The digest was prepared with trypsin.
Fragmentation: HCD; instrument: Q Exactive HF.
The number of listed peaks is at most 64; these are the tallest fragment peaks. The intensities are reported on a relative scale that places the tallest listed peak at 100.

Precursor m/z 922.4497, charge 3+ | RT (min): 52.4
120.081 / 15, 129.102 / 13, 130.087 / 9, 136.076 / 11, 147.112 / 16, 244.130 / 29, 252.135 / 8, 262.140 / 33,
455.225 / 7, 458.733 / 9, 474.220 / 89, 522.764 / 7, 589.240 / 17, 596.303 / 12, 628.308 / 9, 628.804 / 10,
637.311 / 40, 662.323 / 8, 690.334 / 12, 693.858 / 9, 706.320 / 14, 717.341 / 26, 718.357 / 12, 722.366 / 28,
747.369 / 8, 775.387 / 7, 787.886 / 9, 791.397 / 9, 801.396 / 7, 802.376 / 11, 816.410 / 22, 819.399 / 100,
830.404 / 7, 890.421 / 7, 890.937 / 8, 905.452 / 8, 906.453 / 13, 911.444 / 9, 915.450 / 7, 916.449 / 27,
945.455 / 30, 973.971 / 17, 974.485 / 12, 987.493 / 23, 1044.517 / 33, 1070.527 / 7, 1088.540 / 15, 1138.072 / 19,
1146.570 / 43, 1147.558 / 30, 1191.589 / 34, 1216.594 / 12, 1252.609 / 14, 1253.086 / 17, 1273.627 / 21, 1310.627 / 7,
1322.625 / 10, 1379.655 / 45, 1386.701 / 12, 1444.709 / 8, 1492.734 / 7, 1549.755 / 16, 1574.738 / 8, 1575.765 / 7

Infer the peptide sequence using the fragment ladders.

At charge 3+, a precursor m/z of 922.4497 gives a neutral mass of 2764.327 Da.

In the y series, reading runs from the C-terminus and begins at water plus a proton (19.018):
y1 147.112: +128.094 = K
y2 262.140: +115.028 = D
y4 474.220: +212.080 = a gap that could be D + P
y5 589.240: +115.020 = D
y6 717.341: +128.101 = K
y7 816.410: +99.069 = V
y8 945.455: +129.045 = E
y9 1044.517: +99.062 = V
y10 1191.589: +147.072 = F
y11 1322.625: +131.036 = M
y12 1379.655: +57.030 = G
y13 1492.734: +113.079 = L/I
y14 1549.755: +57.021 = G
Gap between the last y ion and the whole peptide (MH+): 1215.58 = residues left unassigned

b series (read from the N-terminus; start 1.007, a proton):
b(n) 706.320: +705.313 = residues left unassigned
b(n) 819.399: +113.079 = L/I
b(n) 916.449: +97.050 = P
b(n) 987.493: +71.044 = A
b(n) 1088.540: +101.047 = T
b(n) 1216.594: +128.054 = Q
b(n) 1273.627: +57.033 = G
b(n) 1386.701: +113.074 = L/I

Reading, N- to C-terminus: {705.313}LPATQGLGMFVEVKD{212.080}DK (unresolved stretches are given as masses). Leu and Ile weigh the same, so both are written L.

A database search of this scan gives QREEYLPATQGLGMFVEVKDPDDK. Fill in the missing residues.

QREEY weighs 705.308, for the gap of 705.313.
PD weighs 212.080, for the gap of 212.080.
Total: 2764.338 Da calculated, 2764.327 Da from the precursor.

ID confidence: 98%
Labelled peaks: 819.399: b6 | 474.220: y4 | 1379.655: y12 | 1146.570: b20++ | 637.311: b11++ | 1191.589: y10 | 262.140: y2 | 1044.517: y9 | 945.455: y8 | 244.130: y2-H2O | 722.366: b13++ | 916.449: b7 | 717.341: y6 | 987.493: b8 | 816.410: y7 | 1273.627: b11 | 1138.072: b20-NH3++ | 589.240: y5 | 973.971: y18++ | 147.112: y1 | 1549.755: y14 | 1088.540: b9 | 120.081: Imm-F | 706.320: b5 | 1252.609: b22++ | 129.102: y1-H2O | 1216.594: b10 | 690.334: y12++ | 596.303: y10++ | 1386.701: b12 | 136.076: Imm-Y | 802.376: b6-NH3 | 1322.625: y11 | 628.804: b11-NH3++ | 787.886: b14++ | 130.087: y1-NH3 | 693.858: b12++ | 628.308: b11-H2O++ | 458.733: b7++ | 801.396: b6-H2O | 522.764: y9++ | 1070.527: b9-H2O | 1492.734: y13 | 1310.627: y23-NH3++ | 455.225: internal-PATQG | 830.404: y15-H2O++ | 775.387: y14++